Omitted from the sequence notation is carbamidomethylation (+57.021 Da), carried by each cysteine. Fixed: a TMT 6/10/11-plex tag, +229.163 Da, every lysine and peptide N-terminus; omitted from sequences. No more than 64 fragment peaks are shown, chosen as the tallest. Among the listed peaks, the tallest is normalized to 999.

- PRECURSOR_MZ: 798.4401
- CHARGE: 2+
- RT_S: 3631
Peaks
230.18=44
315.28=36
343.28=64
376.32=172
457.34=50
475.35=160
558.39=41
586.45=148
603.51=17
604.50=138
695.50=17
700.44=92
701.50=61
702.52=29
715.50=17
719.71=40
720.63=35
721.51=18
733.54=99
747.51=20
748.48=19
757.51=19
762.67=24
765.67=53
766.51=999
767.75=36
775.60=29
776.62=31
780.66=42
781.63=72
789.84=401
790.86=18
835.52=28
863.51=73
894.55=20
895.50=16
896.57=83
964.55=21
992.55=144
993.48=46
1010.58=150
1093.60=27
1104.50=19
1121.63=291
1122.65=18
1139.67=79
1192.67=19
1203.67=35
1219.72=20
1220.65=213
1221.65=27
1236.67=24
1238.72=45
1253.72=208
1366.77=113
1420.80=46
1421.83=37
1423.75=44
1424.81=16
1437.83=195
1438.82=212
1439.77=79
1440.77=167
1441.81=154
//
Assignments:
| m/z | ion |
|---|---|
| 315.28 | a1 |
| 343.28 | b1 |
| 376.32 | y1 |
| 475.35 | y2 |
| 558.39 | a3 |
| 586.45 | b3 or y3-H2O |
| 604.50 | y3 |
| 700.44 | b4 |
| 715.50 | y4-H2O |
| 733.54 | y4 |
| 789.84 | prec-H2O++ |
| 835.52 | a5 |
| 863.51 | b5 |
| 896.57 | y5 |
| 964.55 | a6 |
| 992.55 | b6 |
| 1010.58 | y6 |
| 1093.60 | a7 |
| 1121.63 | b7 |
| 1139.67 | y7 |
| 1203.67 | b8-NH3 |
| 1220.65 | b8 |
| 1221.65 | b8 M+1 |
| 1236.67 | y8-NH3 |
| 1253.72 | y8 |
Match: LNENYEEVK, 0.99
Elemental formula: C65[13C]8H116N14[15N]2O23; Calculated mass: 1594.8608 Da; Error: +3.0 ppm; Protein match: Centromere-associated protein E (CENPE, Q02224); Location: 1188-1196; Taxon: Homo sapiens; Precursor neutral mass: 1594.866 Da

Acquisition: Taxonomy: Homo sapiens. Conditions of this sample: run type: fraction series; strain: Jurkat; material: cells; health: T-cell acute lymphoblastic leukemia cell line; time: 4 hours; tmt channels: vehicle (DMSO) x3, ALV1 1 µM, ALV2 1 µM; fraction: 22. Digested with trypsin. Instrument used: Orbitrap Fusion Lumos. Fragmentation used: CID. MS2 resolution: low (0.5 m/z tolerance).